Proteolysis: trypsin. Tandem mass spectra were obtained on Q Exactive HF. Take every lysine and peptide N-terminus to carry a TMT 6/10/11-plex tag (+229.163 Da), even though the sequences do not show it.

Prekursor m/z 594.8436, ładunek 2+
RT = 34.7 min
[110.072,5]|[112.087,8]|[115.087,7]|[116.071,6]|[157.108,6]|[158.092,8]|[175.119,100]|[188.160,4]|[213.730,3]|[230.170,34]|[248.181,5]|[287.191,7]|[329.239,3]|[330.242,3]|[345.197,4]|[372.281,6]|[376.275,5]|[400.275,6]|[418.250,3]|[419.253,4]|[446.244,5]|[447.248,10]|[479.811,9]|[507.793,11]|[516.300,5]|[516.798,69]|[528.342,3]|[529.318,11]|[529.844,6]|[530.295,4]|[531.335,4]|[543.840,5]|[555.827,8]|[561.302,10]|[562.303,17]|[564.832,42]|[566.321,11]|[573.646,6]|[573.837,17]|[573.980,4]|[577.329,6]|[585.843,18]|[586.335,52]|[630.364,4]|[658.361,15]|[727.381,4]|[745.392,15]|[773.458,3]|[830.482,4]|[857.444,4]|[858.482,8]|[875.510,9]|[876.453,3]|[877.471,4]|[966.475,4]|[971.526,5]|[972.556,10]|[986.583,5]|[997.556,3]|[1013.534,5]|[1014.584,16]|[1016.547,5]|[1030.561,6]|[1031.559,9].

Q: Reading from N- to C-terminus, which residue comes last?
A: It is arginine (R).

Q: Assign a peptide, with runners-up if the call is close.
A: GIEESLRR [0.99]

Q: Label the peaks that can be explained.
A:
R-NH3 immonium	112.087
y1-H2O	157.108
y1-NH3	158.092
y1	175.119
cleaved tag	230.170
b1	287.191
a2	372.281
b2	400.275
b7++	507.793
b3	529.318
y4	531.335
prec-H2O++	585.843
prec-NH3++	586.335
a4	630.364
b4	658.361
b5-H2O	727.381
b5	745.392
a6	830.482
b6	858.482
a7	986.583
b7-NH3	997.556
b7	1014.584